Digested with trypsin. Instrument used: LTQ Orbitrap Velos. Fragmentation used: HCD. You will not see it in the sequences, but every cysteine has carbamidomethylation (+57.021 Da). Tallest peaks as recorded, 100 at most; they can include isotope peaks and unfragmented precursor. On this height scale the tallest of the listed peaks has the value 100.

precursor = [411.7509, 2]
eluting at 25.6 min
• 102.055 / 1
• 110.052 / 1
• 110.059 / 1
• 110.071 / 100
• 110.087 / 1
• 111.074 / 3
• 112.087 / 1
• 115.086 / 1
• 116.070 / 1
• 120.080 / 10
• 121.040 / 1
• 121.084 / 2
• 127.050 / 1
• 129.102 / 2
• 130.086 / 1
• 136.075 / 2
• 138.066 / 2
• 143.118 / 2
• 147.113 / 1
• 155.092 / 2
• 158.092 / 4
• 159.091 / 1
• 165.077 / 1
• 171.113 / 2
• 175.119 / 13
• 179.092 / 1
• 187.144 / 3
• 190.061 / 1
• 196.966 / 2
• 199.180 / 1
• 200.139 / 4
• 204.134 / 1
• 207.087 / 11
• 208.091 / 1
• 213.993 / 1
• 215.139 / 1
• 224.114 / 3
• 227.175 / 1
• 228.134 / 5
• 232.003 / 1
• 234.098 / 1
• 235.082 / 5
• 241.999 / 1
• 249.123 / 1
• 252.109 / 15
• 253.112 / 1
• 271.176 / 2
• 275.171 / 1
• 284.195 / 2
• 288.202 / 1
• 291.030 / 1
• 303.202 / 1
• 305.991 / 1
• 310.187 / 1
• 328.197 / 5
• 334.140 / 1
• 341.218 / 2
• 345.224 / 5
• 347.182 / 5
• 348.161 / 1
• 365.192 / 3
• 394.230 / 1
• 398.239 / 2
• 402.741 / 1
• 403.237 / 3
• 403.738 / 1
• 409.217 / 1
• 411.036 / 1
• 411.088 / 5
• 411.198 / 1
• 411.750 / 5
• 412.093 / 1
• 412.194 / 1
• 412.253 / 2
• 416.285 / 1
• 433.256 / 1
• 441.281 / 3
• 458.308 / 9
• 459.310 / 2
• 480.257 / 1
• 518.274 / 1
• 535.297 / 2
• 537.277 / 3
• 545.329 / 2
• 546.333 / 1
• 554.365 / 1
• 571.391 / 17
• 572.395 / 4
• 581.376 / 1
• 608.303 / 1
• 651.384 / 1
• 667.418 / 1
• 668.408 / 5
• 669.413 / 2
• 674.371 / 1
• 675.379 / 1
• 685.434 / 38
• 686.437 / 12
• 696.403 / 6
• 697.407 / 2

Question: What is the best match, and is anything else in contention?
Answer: HNLLGIR
Certainty: 0.99

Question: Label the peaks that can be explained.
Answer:
| m/z | ion |
|---|---|
| 175.119 | y1 |
| 288.202 | y2 |
| 345.224 | y3 |
| 458.308 | y4 |
| 571.391 | y5 |
| 685.434 | y6 |
| 252.109 | b2 |
| 365.192 | b3 |
| 535.297 | b5 |
| 158.092 | y1-17 |
| 271.176 | y2-17 |
| 328.197 | y3-17 |
| 441.281 | y4-17 |
| 554.365 | y5-17 |
| 668.408 | y6-17 |
| 234.098 | b2-18 |
| 235.082 | b2-17 |
| 347.182 | b3-18 |
| 518.274 | b5-17 |
| 224.114 | a2 |
| 402.741 | p-18^2+ |
| 403.237 | p-17^2+ |
| 411.750 | p^2+ |
| 143.118 | int. LG-28 |
| 171.113 | int. LG |
| 199.180 | int. LL-28 |
| 200.139 | int. NL-28 |
| 227.175 | int. LL |
| 228.134 | int. NL |
| 284.195 | int. LLG |
| 341.218 | int. NLL |
| 398.239 | int. NLLG |
| 110.071 | imm(H) |
| 112.087 | imm(R-17) |
| 111.074 | imm(H) 13C |
| 253.112 | b2 13C |
| 403.738 | p-17^2+ 13C |
| 412.253 | p^2+ 13C |
| 459.310 | y4 13C |
| 572.395 | y5 13C |
| 669.413 | y6-17 13C |
| 686.437 | y6 13C |

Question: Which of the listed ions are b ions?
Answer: b2, b3 and b5.

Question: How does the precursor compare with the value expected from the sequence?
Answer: The theoretical m/z is 411.7509, which gives an error of +0.1 ppm.